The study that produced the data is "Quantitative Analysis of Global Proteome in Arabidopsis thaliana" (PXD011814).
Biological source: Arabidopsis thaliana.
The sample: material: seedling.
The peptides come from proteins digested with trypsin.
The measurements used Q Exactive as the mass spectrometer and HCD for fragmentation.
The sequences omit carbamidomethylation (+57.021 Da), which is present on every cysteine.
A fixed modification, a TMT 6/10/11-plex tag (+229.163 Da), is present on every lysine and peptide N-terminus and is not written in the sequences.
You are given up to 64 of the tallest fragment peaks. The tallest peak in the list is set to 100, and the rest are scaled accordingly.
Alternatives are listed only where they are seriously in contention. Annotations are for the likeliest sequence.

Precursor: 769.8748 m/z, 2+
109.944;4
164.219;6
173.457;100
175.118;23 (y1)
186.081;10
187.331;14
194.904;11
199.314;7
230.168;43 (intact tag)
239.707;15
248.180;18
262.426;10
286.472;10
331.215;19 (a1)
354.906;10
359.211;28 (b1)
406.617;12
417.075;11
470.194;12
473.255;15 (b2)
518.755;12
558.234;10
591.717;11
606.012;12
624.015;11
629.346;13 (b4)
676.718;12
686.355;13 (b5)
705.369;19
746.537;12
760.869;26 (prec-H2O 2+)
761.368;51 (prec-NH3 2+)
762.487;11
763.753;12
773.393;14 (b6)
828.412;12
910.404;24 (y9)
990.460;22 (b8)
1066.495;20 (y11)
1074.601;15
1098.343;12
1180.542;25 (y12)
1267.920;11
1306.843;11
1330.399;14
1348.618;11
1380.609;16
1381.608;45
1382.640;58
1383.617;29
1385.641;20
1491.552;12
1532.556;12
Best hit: ENGVGSCGVSSTR
ID confidence: 99%
Intensity explained: 34%; Cleavages seen: 7 of 12; Measured neutral mass: 1537.735 Da; Order taken from the database: G3-V4, C7-G8, V9-T12